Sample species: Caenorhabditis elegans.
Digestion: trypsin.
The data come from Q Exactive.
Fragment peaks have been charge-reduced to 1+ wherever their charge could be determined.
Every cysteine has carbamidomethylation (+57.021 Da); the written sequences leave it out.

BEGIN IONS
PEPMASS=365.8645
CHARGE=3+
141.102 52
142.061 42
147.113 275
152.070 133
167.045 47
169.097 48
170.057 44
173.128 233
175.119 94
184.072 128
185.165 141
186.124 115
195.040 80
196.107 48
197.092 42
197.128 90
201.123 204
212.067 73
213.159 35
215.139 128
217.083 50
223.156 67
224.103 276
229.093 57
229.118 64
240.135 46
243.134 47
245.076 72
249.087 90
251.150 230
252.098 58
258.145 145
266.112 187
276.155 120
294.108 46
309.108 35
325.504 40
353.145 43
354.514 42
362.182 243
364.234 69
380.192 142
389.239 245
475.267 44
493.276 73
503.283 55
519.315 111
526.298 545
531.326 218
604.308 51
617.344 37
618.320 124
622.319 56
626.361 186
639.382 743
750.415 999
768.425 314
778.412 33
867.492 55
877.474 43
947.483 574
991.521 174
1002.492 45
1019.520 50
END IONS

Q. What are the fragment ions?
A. y1 +K = 147.113; y2 +E = 276.155; y3 +I = 389.239; y4 +H = 526.298; y5 +L = 639.382; y6 +E = 768.425; y7 +V = 867.492; b2 +NN = 229.093; y2-18 = 258.145; y6-18 = 750.415; b2-17 = 212.067; int. ELH-18 = 362.182; int. LHI = 364.234; int. ELH = 380.192; int. ELHI = 493.276

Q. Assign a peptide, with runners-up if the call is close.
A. NNVELHIEK
Conf.: 99%